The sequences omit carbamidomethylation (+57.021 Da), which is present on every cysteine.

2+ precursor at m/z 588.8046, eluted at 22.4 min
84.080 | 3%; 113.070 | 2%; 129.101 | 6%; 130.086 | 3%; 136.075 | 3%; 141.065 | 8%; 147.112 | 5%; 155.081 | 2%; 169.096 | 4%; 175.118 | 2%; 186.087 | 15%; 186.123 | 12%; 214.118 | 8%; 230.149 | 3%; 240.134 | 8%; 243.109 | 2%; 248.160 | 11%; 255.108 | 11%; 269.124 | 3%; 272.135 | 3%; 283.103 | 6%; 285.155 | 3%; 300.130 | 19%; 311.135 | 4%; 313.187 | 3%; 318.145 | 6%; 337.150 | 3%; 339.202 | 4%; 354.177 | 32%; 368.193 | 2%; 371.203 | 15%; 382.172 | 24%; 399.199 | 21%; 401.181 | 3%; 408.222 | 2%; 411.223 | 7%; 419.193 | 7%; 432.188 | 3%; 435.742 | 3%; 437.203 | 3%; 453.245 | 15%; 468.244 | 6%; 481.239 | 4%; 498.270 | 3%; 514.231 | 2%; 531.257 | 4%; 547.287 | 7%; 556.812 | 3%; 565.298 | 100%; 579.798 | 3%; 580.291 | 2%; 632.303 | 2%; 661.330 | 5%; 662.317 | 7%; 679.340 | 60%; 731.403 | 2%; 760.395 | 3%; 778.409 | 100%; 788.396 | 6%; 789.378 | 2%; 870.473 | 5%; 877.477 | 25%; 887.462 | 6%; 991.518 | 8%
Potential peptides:
1. GGANVVNPGYTK: secure
Modified residues: none | Molecular formula: C51H81N15O17 | Monoisotopic mass: 1175.5935 Da | Mass error: +1.0 ppm | Matched intensity: 79% | Organism: Pisum sativum | Measured neutral mass: 1175.595 Da
Peak annotations:
84.080  immonium K-NH3
129.101  y1-H2O
130.086  y1-NH3
136.075  immonium Y
147.112  y1
155.081  PG internal
186.087  b3
186.123  NV-CO internal
214.118  NV internal
230.149  y2-H2O
243.109  GAN internal
248.160  y2
269.124  NPG internal
272.135  a4
283.103  b4-NH3
285.155  ANV internal
300.130  b4
313.187  NVV internal
318.145  PGY internal
368.193  VNPG internal
371.203  a5
382.172  b5-NH3
399.199  b5
411.223  y3
419.193  PGYT internal
432.188  NPGY internal
468.244  y4
481.239  b6-NH3
498.270  b6
547.287  y5-H2O
565.298  y5
579.798  parent-H2O²⁺
580.291  parent-NH3²⁺
661.330  y6-H2O
662.317  y6-NH3
679.340  y6
760.395  y7-H2O
778.409  y7
877.477  y8
991.518  y9

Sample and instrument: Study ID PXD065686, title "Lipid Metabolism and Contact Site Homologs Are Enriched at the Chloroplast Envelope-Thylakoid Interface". The sample is from Lathyrus oleraceus. Protease used: trypsin. Spectrometer: Orbitrap Eclipse.